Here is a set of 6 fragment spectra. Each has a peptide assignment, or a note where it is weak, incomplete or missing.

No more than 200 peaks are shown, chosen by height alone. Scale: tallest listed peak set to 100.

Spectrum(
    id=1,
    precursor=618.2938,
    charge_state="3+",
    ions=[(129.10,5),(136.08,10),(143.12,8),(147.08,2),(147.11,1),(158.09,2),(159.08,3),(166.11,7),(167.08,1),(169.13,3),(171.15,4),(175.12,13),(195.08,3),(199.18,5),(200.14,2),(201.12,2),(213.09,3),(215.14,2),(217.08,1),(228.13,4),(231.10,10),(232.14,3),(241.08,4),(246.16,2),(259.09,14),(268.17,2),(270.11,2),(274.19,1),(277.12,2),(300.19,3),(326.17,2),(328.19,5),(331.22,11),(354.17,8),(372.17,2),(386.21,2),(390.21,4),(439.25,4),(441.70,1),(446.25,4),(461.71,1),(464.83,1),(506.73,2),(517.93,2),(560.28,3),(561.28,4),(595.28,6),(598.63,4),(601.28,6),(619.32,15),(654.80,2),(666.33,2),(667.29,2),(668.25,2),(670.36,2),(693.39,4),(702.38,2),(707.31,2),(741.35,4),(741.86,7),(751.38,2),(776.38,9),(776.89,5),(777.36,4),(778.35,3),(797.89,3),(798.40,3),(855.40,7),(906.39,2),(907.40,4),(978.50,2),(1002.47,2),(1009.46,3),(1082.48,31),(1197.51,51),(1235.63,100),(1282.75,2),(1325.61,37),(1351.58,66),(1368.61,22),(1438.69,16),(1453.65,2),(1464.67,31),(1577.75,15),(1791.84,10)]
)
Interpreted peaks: 136.08: immonium Y; 158.09: y1-NH3; 166.11: y2²⁺; 175.12: y1; 231.10: a2; 241.08: b2-H2O; 259.09: b2; 331.22: y2; 354.17: b3-H2O; 372.17: b3; 441.70: y7²⁺; 446.25: y3; 561.28: y4; 741.35: y12²⁺; 741.86: y12²⁺+i; 797.89: y13²⁺; 798.40: y13²⁺+i; 1082.48: y9; 1197.51: y10; 1351.58: y11-NH3; 1368.61: y11; 1464.67: y12-NH3; 1577.75: y13-NH3
Likeliest peptide: EELIK(+43.01)DAETYGDDRR
Probability: 90%

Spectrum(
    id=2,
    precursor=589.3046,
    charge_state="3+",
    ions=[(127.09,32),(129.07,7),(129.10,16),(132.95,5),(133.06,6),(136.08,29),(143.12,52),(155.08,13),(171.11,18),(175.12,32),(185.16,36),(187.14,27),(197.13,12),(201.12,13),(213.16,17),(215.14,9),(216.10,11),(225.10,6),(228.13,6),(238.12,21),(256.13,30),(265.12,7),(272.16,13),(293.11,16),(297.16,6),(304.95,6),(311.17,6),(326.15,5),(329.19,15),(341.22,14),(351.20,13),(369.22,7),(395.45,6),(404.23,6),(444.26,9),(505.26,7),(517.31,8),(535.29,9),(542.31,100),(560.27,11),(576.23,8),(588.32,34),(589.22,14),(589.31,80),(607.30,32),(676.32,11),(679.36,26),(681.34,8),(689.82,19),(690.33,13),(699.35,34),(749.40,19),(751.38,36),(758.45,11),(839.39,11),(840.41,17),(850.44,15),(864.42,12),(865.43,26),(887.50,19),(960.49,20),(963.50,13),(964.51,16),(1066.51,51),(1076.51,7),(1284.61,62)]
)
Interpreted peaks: 127.09: a2; 129.07: int(GA); 155.08: b2; 175.12: y1; 187.14: int(TL-CO); 197.13: int(TL-H2O); 215.14: int(TL); 228.13: a3; 238.12: b3-H2O; 256.13: b3; 297.16: int(PGAA); 341.22: a4; 351.20: b4-H2O; 369.22: b4; 542.31: y6; 607.30: y11²⁺; 679.36: y7; 699.35: y13²⁺; 865.43: y8; 1066.51: y10; 1284.61: y12
Likeliest peptide: GPTLIAFSNE(+57.02)HPGAAAR
Probability: 70%

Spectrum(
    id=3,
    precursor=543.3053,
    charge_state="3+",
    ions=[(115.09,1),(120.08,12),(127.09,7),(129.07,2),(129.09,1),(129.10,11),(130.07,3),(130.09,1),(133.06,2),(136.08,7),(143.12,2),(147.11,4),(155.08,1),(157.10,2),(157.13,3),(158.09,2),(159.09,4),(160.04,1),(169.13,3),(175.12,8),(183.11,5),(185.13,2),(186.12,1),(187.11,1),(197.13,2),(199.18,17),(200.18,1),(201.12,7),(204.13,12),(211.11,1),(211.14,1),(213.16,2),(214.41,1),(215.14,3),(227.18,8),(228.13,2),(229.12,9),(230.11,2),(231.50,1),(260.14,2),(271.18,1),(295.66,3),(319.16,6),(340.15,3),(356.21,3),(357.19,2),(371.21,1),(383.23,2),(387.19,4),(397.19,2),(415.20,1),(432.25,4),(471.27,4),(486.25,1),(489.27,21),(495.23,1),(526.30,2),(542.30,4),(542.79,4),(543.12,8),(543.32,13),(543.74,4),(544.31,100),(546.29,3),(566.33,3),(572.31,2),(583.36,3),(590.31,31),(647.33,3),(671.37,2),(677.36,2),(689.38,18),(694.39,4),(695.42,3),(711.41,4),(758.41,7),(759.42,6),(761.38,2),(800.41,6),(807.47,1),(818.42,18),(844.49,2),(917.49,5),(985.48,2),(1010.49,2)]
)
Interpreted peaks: 129.10: y1-H2O; 130.09: y1-NH3; 147.11: y1; 157.13: int(LA-CO); 183.11: int(VT-H2O); 185.13: int(LA); 186.12: y2-H2O; 187.11: y2-NH3; 199.18: a2; 200.18: a2+i; 201.12: int(VT); 204.13: y2; 211.11: int(VE-H2O); 227.18: b2; 228.13: int(QV); 229.12: int(VE); 295.66: y6²⁺; 319.16: y3; 356.21: b6²⁺; 357.19: int(ANK(+43.01)); 432.25: y4; 489.27: y5; 566.33: b5-NH3; 572.31: y6-H2O; 583.36: b5; 590.31: y6; 671.37: y7-H2O; 689.38: y7; 694.39: b6-NH3; 711.41: b6; 800.41: y8-H2O; 818.42: y8; 917.49: y9
Likeliest peptide: LLANK(+43.01)QVEVTGLDGK
Probability: 90%

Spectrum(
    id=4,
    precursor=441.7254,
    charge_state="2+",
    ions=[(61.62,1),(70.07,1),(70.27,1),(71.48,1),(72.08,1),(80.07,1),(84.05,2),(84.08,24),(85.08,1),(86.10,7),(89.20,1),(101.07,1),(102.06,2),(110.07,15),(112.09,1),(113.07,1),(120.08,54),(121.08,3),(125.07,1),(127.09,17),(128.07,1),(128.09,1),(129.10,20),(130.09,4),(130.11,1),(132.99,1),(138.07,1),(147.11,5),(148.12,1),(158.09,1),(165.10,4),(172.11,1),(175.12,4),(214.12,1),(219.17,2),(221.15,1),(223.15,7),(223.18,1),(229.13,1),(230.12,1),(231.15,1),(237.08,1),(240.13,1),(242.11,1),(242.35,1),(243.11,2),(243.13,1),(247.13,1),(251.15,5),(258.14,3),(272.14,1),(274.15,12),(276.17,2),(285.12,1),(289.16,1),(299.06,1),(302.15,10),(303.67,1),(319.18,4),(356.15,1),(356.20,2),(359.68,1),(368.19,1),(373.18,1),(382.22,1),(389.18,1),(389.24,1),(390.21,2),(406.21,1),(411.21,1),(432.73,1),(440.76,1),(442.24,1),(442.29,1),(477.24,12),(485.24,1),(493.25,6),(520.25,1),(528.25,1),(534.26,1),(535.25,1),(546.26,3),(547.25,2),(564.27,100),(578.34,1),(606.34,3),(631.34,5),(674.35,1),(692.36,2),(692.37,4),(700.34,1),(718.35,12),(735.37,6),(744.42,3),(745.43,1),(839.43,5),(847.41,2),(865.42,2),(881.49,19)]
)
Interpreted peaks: 112.09: immonium R-NH3; 120.08: immonium F; 121.08: immonium F+i; 158.09: y1-NH3; 175.12: y1; 230.12: y4-H2O²⁺; 272.14: y2-NH3; 289.16: y2; 302.15: b2-NH3; 319.18: b2; 359.68: y6-NH3²⁺; 368.19: y6²⁺; 373.18: y3-NH3; 389.18: b3-NH3; 390.21: y3; 406.21: b3; 477.24: y4; 546.26: y5-H2O; 547.25: y5-NH3; 564.27: y5; 718.35: y6-NH3; 735.37: y6
Likeliest peptide: FK(+43.01)SSTNR
Probability: 90%

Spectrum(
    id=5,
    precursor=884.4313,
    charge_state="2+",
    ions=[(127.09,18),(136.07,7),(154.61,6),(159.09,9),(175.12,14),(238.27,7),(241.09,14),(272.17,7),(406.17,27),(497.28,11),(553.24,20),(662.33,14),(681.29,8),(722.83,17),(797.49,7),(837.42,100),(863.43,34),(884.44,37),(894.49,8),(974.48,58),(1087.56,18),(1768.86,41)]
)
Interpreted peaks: 175.12: y1; 241.09: b2-H2O; 272.17: y2; 406.17: b3; 497.28: y4; 553.24: b4; 837.42: y7; 974.48: y8; 1087.56: y9
Likeliest peptide: (+43.01)-SQFFQIHPENPQPR
Probability: 90%

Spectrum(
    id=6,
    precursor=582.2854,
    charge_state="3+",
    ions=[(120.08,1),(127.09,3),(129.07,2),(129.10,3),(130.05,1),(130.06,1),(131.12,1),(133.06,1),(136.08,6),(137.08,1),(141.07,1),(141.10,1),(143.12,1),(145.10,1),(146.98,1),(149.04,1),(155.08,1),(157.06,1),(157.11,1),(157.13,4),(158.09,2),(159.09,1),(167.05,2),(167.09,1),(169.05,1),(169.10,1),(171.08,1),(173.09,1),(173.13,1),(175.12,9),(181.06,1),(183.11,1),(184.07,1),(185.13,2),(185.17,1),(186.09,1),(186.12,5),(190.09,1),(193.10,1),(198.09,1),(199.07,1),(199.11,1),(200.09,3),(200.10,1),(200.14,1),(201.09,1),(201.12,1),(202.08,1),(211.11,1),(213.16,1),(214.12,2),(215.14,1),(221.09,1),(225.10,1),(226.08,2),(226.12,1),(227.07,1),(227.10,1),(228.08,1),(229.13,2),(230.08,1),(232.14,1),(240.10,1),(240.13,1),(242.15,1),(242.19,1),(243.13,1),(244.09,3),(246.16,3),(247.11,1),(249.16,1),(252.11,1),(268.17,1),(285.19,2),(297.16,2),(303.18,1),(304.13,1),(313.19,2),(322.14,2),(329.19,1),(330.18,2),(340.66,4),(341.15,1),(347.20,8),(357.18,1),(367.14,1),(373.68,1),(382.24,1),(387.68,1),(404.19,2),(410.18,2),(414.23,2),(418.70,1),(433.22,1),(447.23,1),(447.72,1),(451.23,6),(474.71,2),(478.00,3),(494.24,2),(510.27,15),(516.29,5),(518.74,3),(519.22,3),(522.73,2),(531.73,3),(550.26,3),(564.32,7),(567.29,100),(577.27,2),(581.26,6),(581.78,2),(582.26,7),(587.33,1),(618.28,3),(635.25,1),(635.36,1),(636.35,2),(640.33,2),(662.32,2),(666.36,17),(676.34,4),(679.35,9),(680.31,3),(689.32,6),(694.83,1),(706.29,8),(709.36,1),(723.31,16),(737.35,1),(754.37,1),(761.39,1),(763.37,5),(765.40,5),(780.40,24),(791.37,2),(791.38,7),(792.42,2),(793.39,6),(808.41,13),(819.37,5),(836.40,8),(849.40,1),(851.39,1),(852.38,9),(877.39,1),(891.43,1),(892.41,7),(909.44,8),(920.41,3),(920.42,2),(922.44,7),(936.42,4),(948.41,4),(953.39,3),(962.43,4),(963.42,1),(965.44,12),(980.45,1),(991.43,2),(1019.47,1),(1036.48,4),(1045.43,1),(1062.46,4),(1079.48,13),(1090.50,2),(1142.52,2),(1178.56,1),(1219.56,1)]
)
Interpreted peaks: 129.07: b2; 136.08: immonium Y; 137.08: immonium Y+i; 145.10: int(TA-CO); 155.08: int(TA-H2O); 157.11: y1-H2O; 158.09: a3; 173.09: int(TA); 175.12: y1; 186.09: b3; 186.12: int(NV-CO); 193.10: int(GY-CO); 202.08: int(ND-CO); 214.12: int(NV); 215.14: int(LE-CO); 221.09: int(GY); 226.08: int(EN-H2O); 229.13: y2-NH3; 230.08: int(ND); 243.13: int(LE); 244.09: int(EN); 246.16: y2; 252.11: int(HN); 304.13: int(GYT-H2O); 322.14: int(GYT); 329.19: y3-H2O; 330.18: y3-NH3; 347.20: y3; 367.14: int(HND); 418.70: b8²⁺; 474.71: b9-NH3²⁺; 494.24: b5; 510.27: y4; 531.73: b10-NH3²⁺; 550.26: y5-NH3; 567.29: y5; 666.36: y6; 694.83: y12²⁺; 706.29: b7-NH3; 723.31: b7; 763.37: y7-NH3; 780.40: y7; 808.41: a8; 819.37: b8-NH3; 836.40: b8; 891.43: y8-H2O; 892.41: y8-NH3; 909.44: y8; 948.41: b9-NH3; 965.44: b9; 1062.46: b10-NH3; 1079.48: b10; 1178.56: b11
Likeliest peptide: AGGK(+43.01)HNDLENVGYTAR
Probability: 90%

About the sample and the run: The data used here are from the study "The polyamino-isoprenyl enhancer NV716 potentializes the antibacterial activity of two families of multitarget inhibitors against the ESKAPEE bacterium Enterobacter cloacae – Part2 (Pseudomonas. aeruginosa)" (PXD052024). Species sampled: Pseudomonas aeruginosa BWHPSA046. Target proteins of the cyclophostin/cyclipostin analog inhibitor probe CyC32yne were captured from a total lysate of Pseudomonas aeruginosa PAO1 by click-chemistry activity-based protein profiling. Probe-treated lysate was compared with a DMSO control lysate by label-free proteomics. Proteins were subjected to digestion with trypsin. Measured on Q Exactive Plus. Note that fragments of known charge are reported as if singly charged.